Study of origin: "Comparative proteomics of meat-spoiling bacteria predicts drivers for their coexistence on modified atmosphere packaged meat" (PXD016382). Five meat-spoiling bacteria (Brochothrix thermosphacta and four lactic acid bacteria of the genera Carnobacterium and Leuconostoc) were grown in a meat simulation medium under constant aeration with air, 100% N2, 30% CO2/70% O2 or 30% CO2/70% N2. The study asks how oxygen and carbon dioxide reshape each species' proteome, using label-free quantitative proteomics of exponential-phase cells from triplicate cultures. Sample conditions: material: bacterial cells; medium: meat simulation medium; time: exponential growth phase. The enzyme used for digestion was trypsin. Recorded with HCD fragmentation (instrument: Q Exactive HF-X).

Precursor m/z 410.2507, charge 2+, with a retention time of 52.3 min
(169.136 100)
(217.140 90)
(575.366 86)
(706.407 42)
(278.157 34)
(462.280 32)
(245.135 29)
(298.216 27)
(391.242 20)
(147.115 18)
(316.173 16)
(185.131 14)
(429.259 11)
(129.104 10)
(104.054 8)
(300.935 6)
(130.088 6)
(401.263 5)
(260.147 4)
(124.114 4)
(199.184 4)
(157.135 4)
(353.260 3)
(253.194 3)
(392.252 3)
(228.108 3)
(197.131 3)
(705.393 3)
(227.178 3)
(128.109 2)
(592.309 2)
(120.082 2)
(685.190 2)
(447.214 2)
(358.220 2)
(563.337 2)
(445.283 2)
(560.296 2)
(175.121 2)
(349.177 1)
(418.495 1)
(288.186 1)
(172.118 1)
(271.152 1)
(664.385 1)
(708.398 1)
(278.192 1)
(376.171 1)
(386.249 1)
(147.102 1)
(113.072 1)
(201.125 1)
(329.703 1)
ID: LMIALMK
Posterior probability: 99%
Other candidates: n/a
Mods: none
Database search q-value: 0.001
Measured neutral mass: 818.487 Da
Order taken from the database: none
Fragment annotation: 104.054 (immonium M); 129.104 (y1-H2O); 130.088 (y1-NH3); 147.115 (y1); 157.135 (internal-IA-CO); 185.131 (internal-IA); 217.140 (a2); 245.135 (b2); 260.147 (y2-H2O); 278.157 (y2); 288.186 (y5^2); 298.216 (internal-IAL); 316.173 (internal-MIA); 358.220 (b3); 391.242 (y3); 401.263 (a4); 429.259 (b4); 462.280 (y4); 575.366 (y5); 706.407 (y6)